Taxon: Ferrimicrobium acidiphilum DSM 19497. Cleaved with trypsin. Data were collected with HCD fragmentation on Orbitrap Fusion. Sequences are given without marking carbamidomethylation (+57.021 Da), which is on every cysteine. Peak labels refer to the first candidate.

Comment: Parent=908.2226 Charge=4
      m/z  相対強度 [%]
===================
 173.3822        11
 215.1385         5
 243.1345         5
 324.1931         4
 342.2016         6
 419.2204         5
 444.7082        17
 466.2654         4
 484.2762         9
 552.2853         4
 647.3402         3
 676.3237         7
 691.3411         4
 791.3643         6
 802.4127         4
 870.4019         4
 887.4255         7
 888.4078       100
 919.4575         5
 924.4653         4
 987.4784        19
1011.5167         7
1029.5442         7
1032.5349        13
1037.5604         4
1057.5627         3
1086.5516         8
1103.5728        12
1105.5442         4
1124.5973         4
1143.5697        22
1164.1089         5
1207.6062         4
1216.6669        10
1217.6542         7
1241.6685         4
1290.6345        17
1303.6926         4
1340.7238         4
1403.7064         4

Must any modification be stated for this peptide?
Yes, modified as follows: deamidation on N29.

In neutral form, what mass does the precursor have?
It is 3628.861 Da, since (m/z − 1.00728) × 4 gives that value.

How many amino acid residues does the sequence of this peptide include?
36 amino acid residues.

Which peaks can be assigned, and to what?
mz,ion
419.22,y4
676.32,y7 +GAE
791.36,y8 +N[+0.9840]
888.41,y9 +P
444.71,y9 2+
987.48,y10 +V
1086.55,y11 +V
1143.57,y12 +G
1290.63,y13 +F
1403.71,y14 +I
1164.11,y23 2+
1207.61,y24 2+ +S
243.13,b2 +EI
342.20,b3 +V
484.28,b5 +AA
647.34,b6 +Y
919.46,b9 +GTN
1032.53,b10 +I
1103.57,b11 +A
1216.67,b12 +I
1303.69,b13 +S
870.40,y9-H2O
324.19,b3-H2O
466.27,b5-H2O
215.14,a2

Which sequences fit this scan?
EIVAAYGTNIAISPTIAGDLQQIFGVVPN[+0.9840]GAEGSQK (98%)

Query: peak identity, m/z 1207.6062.
The peak at m/z 1207.6062 belongs to y24 2+, i.e. the last 24 residues (SPTIAGDLQQIFGVVPNGAEGSQK), charge 2+.